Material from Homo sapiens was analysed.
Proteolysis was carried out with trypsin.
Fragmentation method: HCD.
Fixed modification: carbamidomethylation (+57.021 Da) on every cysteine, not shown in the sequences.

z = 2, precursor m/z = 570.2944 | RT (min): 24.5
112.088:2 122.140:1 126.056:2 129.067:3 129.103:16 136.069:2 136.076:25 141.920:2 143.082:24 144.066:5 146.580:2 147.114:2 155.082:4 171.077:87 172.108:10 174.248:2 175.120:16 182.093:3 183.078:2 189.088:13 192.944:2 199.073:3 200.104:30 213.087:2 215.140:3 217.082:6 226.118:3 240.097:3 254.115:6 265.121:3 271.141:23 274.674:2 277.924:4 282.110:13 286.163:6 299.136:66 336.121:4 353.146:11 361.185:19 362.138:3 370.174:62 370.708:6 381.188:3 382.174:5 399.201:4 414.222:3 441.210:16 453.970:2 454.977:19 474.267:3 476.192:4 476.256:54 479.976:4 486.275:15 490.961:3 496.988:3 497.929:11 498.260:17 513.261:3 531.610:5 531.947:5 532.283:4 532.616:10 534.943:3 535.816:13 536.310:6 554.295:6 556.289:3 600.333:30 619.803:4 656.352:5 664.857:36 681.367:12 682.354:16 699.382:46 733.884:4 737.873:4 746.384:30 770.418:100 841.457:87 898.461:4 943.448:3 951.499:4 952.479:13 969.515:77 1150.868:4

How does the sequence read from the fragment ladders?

Precursor at m/z 570.2944 and 2+, hence neutral mass 1138.574 Da.

y ladder as read from the C-terminus, with water plus a proton (19.018) as the base:
y1 175.120: +156.102 = R
y 361.185: +186.065 = possibly W, or A + D, or E + G (order not shown)
y 474.267: +113.082 = L/I
y 699.382: +225.115 = possibly P + Q (order not shown)
y 770.418: +71.036 = A
y 841.457: +71.039 = A
y 969.515: +128.058 = Q
Whole peptide (MH+) minus the last y ion: 170.07 = Q with the terminal +42.01

Beginning at a proton (1.007), read the b ions from the N-terminus:
b1 171.077: +170.070 = Q with the terminal +42.01
b2 299.136: +128.059 = Q
b3 370.174: +71.038 = A
b4 441.210: +71.036 = A

That gives (+42.01)-QQAA<gap 225.115>L<gap 186.065>R; these steps do not settle the rest. Any L could be I.

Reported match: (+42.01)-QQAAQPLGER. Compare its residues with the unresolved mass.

The gap of 225.115 is QP, calculated 225.111.
The gap of 186.065 is GE, calculated 186.064.
Its calculated mass is 1138.573 Da, and the precursor gives 1138.574.

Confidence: almost certain
Explained peaks: 770.418 y7+; 171.077 b1+; 841.457 y8+; 969.515 y9+; 299.136 b2+; 370.174 b3+; 476.256 y9-H2O++; 699.382 y6+; 200.104 int(QA); 143.082 a1+; 271.141 a2+; 361.185 y3+; 175.120 y1+; 441.210 b4+; 682.354 y6-NH3+; 282.110 b2-NH3+; 952.479 y9-NH3+; 681.367 y6-H2O+; 353.146 b3-NH3+; 172.108 int(QA-CO); 554.295 y5-NH3+; 286.163 y5++; 399.201 int(QAAQ); 951.499 y9-H2O+; 226.118 int(QP); 474.267 y4+; 112.088 R-NH3 immonium